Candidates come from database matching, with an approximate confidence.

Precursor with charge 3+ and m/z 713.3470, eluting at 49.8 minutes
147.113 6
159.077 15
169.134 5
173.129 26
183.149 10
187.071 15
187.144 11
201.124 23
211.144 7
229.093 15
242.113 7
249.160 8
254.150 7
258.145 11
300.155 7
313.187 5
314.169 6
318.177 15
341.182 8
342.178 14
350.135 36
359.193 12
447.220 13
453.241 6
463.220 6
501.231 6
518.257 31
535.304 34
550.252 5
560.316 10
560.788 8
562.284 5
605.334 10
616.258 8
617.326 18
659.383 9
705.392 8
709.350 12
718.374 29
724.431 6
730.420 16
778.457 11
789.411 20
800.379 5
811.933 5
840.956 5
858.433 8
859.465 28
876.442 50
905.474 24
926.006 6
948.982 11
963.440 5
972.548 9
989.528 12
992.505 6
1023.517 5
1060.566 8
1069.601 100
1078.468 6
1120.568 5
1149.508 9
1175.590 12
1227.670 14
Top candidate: NNIMMISPGSTSPVFTDQAK
Probability correct: 90%
Alternatives: none
Molecular formula: C91H148N24O31S2 | Error: +0.4 ppm | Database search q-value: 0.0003 | From protein: Periplasmic binding protein of ABC transporter for natural amino acids (natB, Q55387) | Residues: 155-174 | Measured neutral mass: 2137.019 Da | Stretches of unproven order: M4-T11, P13-V14, T16-A19
Fragment ions:
147.113 6 y1
159.077 15 ?
169.134 5 ?
173.129 26 ?
183.149 10 ?
187.071 15 ?
187.144 11 ?
201.124 23 y2-NH3
211.144 7 ?
229.093 15 b2
242.113 7 ?
249.160 8 ?
254.150 7 ?
258.145 11 ?
300.155 7 ?
313.187 5 ?
314.169 6 ?
318.177 15 ?
341.182 8 ?
342.178 14 b3
350.135 36 ?
359.193 12 ?
447.220 13 ?
453.241 6 y8++
463.220 6 ?
501.231 6 ?
518.257 31 ?
535.304 34 ?
550.252 5 ?
560.316 10 ?
560.788 8 ?
562.284 5 y5
605.334 10 ?
616.258 8 ?
617.326 18 ?
659.383 9 ?
705.392 8 ?
709.350 12 y6
718.374 29 ?
724.431 6 ?
730.420 16 ?
778.457 11 ?
789.411 20 ?
800.379 5 ?
811.933 5 ?
840.956 5 ?
858.433 8 ?
859.465 28 ?
876.442 50 ?
905.474 24 y8
926.006 6 ?
948.982 11 ?
963.440 5 ?
972.548 9 ?
989.528 12 ?
992.505 6 y9
1023.517 5 ?
1060.566 8 ?
1069.601 100 ?
1078.468 6 ?
1120.568 5 ?
1149.508 9 ?
1175.590 12 ?
1227.670 14 ?

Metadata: The sample derives from Synechocystis sp. PCC 6803 substr. GT-I. The sample: strain: PCC 6803 substrain GT-I; material: cells; medium: BG-11; setting: turbidostat photobioreactor, artificial day-night light regime, 7% CO2. Protease for the digest: trypsin. MS instrument: Q Exactive HF | fragmentation: HCD.